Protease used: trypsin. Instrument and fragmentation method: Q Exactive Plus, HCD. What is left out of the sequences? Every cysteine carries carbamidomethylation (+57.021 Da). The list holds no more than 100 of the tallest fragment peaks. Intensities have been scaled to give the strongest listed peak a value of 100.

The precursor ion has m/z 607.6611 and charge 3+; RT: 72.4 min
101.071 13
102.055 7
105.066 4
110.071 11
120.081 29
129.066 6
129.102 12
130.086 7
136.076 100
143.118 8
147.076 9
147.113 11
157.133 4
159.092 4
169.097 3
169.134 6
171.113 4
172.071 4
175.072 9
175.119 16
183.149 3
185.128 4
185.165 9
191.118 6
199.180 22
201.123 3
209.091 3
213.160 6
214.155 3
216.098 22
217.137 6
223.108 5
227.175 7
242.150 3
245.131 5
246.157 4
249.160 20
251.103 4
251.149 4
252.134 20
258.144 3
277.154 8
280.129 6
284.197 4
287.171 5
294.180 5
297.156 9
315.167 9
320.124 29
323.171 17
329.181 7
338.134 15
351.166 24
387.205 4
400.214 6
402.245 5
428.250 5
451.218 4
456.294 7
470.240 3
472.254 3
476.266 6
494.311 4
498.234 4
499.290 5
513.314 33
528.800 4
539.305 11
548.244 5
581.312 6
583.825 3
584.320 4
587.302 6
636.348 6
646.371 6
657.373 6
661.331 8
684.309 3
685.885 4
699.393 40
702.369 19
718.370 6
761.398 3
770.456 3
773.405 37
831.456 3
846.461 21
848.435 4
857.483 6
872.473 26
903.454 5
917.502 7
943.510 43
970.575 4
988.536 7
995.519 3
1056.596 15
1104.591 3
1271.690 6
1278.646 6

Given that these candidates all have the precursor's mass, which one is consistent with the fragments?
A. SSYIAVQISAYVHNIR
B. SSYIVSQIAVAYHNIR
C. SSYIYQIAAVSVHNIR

Candidate B, SSYIVSQIAVAYHNIR. Series b and y, matched ions: 8 for A, 17 for B and 7 for C.

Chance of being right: 0.99
Identified fragments: 175.119 is y1 +R, 402.245 is y3 +NI, 539.305 is y4 +H, 702.369 is y5 +Y, 773.405 is y6 +A, 387.205 is y6 2+, 872.473 is y7 +V, 943.510 is y8 +A, 472.254 is y8 2+, 1056.596 is y9 +I, 528.800 is y9 2+, 1271.690 is y11 +SQ, 636.348 is y11 2+, 685.885 is y12 2+ +V, 175.072 is b2 +SS, 338.134 is b3 +Y, 451.218 is b4 +I, 584.320 is y10-NH3 2+, 320.124 is b3-H2O, 147.076 is a2, 242.150 is int(AVA), 284.197 is int(IAV), 297.156 is int(VSQ-H2O), 315.167 is int(VSQ), 329.181 is int(SQI), 428.250 is int(IVSQ), 101.071 is imm Q, 110.071 is imm H, 136.076 is imm Y
Probably co-isolated: RFDEILEASDGIMVAR, charge 3, m/z 607.98; its peaks: 246.157 is y2, 476.266 is y4, 548.244 is b4, 646.371 is y6, 661.331 is b5, 761.398 is y7, 848.435 is y8, 903.454 is b7